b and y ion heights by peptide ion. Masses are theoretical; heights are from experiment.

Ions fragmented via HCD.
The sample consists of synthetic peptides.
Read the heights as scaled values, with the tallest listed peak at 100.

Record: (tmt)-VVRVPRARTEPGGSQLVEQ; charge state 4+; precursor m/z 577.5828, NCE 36
147.076 27.0 <y1>
276.119 6.0 <y2>
465.291 2.0 <b10^3>
535.656 1.0 <b13^3>
564.667 7.0 <b14^3>
607.353 100.0 <b15^3>
645.048 54.0 <b16^3>
678.071 14.0 <b17^3>
697.433 2.0 <b10^2>
721.085 11.0 <b18^3>
846.497 1.0 <b14^2>
910.526 11.0 <b15^2>
967.068 4.0 <b16^2>

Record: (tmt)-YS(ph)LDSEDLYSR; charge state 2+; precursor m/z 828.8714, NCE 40
175.119 100.0 <y1>
262.151 22.0 <y2>
393.234 30.0 <b1>
538.298 81.0 <y4>
653.325 16.0 <y5>
869.400 34.0 <y7>
984.427 7.0 <y8>
1097.511 5.0 <y9>

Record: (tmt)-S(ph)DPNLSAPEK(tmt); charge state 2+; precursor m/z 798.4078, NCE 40
376.276 54.0 <y1>
397.169 11.0 <b1>
505.318 10.0 <y2>
512.195 24.0 <b2>
602.371 100.0 <y3>
673.408 25.0 <y4>
723.291 3.0 <b4>
760.440 21.0 <y5>
873.524 6.0 <y6>
987.567 2.0 <y7>
1084.620 20.0 <y8>

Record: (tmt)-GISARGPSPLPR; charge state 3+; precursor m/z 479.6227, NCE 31
175.119 31.0 <y1>
241.658 8.0 <y4^2>
272.172 16.0 <y2>
287.192 5.0 <b1>
333.700 10.0 <y6^2>
357.727 66.0 <b5^2>
362.211 4.0 <y7^2>
385.256 4.0 <y3>
386.237 14.0 <b6^2>
400.276 14.0 <b2>
434.764 2.0 <b7^2>
440.262 3.0 <y8^2>
475.780 3.0 <y9^2>
478.280 43.0 <b8^2>
482.309 52.0 <y4>
487.308 19.0 <b3>
519.296 9.0 <y10^2>
526.806 7.0 <b9^2>
558.345 19.0 <b4>
569.341 81.0 <y5>
575.838 7.0 <y11^2>
583.348 100.0 <b10^2>
631.875 23.0 <b11^2>
666.393 28.0 <y6>
723.415 59.0 <y7>
955.552 1.0 <b8>

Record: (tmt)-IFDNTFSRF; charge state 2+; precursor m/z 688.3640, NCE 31
166.086 4.0 <y1>
322.187 3.0 <y2>
343.254 39.0 <b1>
409.219 5.0 <y3>
490.323 10.0 <b2>
556.288 4.0 <y4>
605.350 100.0 <b3>
605.825 53.0 <b8^2>
657.336 6.0 <y5>
719.393 18.0 <b4>
771.378 90.0 <y6>
820.440 33.0 <b5>
886.405 18.0 <y7>
967.509 16.0 <b6>
1033.474 47.0 <y8>
1054.541 9.0 <b7>

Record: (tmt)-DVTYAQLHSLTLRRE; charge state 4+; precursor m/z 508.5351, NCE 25
337.861 12.0 <y8^3>
375.556 8.0 <y9^3>
418.242 4.0 <y10^3>
437.759 16.0 <y7^2>
441.921 20.0 <y11^3>
444.266 20.0 <b2>
496.276 16.0 <y12^3>
506.288 100.0 <y8^2>
545.313 52.0 <b3>
562.830 72.0 <y9^2>
626.860 68.0 <y10^2>
662.378 52.0 <y11^2>
708.377 36.0 <b4>
743.910 16.0 <y12^2>
779.414 16.0 <b5>
907.472 12.0 <b6>

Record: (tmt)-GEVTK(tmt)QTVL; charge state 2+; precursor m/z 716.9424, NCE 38
231.170 23.3 <y2>
287.192 10.0 <b1>
416.234 30.0 <b2>
487.308 40.0 <b5^2>
515.303 16.7 <b3>
551.337 56.7 <b6^2>
601.861 100.0 <b7^2>
616.350 13.3 <b4>
651.395 60.0 <b8^2>
817.534 10.0 <y5>
918.582 13.3 <y6>
973.608 3.3 <b5>
1017.651 6.7 <y7>
1146.693 6.7 <y8>

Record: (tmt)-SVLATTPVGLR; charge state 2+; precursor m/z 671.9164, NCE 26
175.119 84.0 <y1>
271.176 11.0 <y5^2>
317.202 75.0 <b1>
416.271 100.0 <b2>
529.355 74.0 <b3>
541.346 33.0 <y5>
600.392 45.0 <b4>
642.393 28.0 <y6>
701.440 39.0 <b5>
743.441 51.0 <y7>
802.487 85.0 <b6>
814.478 84.0 <y8>
927.562 88.0 <y9>
998.608 33.0 <b8>
1026.631 51.0 <y10>
1055.630 24.0 <b9>
1168.714 36.0 <b10>

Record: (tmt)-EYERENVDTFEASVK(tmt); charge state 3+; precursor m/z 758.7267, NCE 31
359.213 3.0 <b1>
376.276 21.0 <y1>
404.214 5.0 <b4^2>
468.735 3.0 <b5^2>
475.344 8.0 <y2>
522.276 2.0 <b2>
525.756 4.0 <b6^2>
562.376 20.0 <y3>
575.291 2.0 <b7^2>
632.804 100.0 <b8^2>
633.413 25.0 <y4>
651.319 4.0 <b3>
683.328 9.0 <b9^2>
756.862 12.0 <b10^2>
762.456 12.0 <y5>
812.431 6.0 <y12^2>
821.383 35.0 <b11^2>
856.902 14.0 <b12^2>
876.952 1.0 <y13^2>
900.418 9.0 <b13^2>
909.524 6.0 <y6>
949.952 6.0 <b14^2>
958.484 5.0 <y14^2>
1010.572 31.0 <y7>
1050.505 4.0 <b6>
1125.599 4.0 <y8>
1264.601 3.0 <b8>

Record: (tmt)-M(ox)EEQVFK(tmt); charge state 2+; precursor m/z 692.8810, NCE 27
376.276 86.0 <y1>
377.206 70.0 <b1>
506.248 62.0 <b2>
523.344 100.0 <y2>
622.413 43.0 <y3>
635.291 58.0 <b3>
750.471 48.0 <y4>
763.349 33.0 <b4>
862.418 32.0 <b5>
879.514 48.0 <y5>
1008.556 61.0 <y6>

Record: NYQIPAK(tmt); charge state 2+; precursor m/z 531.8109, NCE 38
278.114 11.0 <b2>
376.276 27.0 <y1>
406.172 39.0 <b3>
447.313 7.0 <y2>
519.256 2.0 <b4>
544.366 100.0 <y3>
657.450 9.0 <y4>
785.508 2.0 <y5>